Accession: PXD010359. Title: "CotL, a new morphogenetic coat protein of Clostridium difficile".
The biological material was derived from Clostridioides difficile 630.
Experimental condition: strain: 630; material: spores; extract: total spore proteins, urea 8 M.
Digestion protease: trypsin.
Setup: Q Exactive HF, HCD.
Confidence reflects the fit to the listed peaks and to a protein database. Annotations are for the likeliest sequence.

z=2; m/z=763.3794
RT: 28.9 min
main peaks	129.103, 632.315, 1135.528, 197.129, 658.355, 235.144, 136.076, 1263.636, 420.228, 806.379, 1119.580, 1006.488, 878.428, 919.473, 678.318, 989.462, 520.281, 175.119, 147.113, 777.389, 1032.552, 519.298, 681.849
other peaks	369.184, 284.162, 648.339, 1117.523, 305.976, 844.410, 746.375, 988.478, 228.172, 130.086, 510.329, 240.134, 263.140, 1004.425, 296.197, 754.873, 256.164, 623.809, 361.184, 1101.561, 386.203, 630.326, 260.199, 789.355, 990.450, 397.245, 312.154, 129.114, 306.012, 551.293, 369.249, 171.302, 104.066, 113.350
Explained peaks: y1-H2O at 129.10, y10++ at 632.32, y9 at 1135.53, a2 at 235.14, imm. Y at 136.08, y10 at 1263.64, y3 at 420.23, y8 at 1006.49, b7 at 878.43, b8-H2O at 989.46, b4 at 520.28, y1 at 147.11, y6 at 777.39, y4 at 519.30, y11++ at 681.85, b5 at 648.34, y9-H2O at 1117.52, y8-H2O at 988.48, internal-VK at 228.17, y1-NH3 at 130.09, b2 at 263.14, precursor-NH3++ at 754.87, y10-NH3++ at 623.81, internal-KEQ at 386.20, b5-H2O at 630.33, y2 at 260.20, b8-NH3 at 990.45
Proposed peptide: YVKEQTEEVC[Carbamidomethyl]LK (99%)
Mods: carbamidomethylation on C10
Precursor error: -3.4 ppm
Backbone bonds with an ion: 11 of 11
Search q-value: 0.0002
From protein: DUF4116 domain-containing protein (CD630_27510, Q183I8)
Protein positions: 404-415
Taxon: Clostridioides difficile